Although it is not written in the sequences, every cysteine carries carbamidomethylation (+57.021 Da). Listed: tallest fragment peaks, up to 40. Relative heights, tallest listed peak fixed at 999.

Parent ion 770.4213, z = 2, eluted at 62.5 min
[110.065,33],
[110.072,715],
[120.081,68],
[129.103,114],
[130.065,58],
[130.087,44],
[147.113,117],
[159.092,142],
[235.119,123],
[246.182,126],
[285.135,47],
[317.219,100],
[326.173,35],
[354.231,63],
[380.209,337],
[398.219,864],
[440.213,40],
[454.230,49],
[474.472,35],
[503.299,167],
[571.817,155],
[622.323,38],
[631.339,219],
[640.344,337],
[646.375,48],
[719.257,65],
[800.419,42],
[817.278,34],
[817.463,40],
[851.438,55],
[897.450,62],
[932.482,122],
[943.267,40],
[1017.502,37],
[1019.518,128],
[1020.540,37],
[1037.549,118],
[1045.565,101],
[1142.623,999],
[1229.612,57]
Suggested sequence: LFHPLDQSVWAVK (99%)
Modified residues: none
Elemental formula: C74H110N18O18
Protein's organism: Homo sapiens
Observed mass: 1538.828 Da
Order not fixed by the main ion series: L1-F2, S8-V9
Peak identities:
H immonium 110.072
F immonium 120.081
y1-H2O 129.103
y1-NH3 130.087
y1 147.113
W immonium 159.092
int(HP) 235.119
y2 246.182
int(FH) 285.135
y3 317.219
int(PLD) 326.173
b3-H2O 380.209
b3 398.219
int(PLDQ) 454.230
y4 503.299
y10++ 571.817
y11-H2O++ 631.339
y11++ 640.344
y7 817.463
b7 851.438
y8 932.482
b9 1037.549
y9 1045.565
y10 1142.623

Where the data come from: Derived from Homo sapiens. The digesting enzyme was trypsin. Fragmentation used: HCD.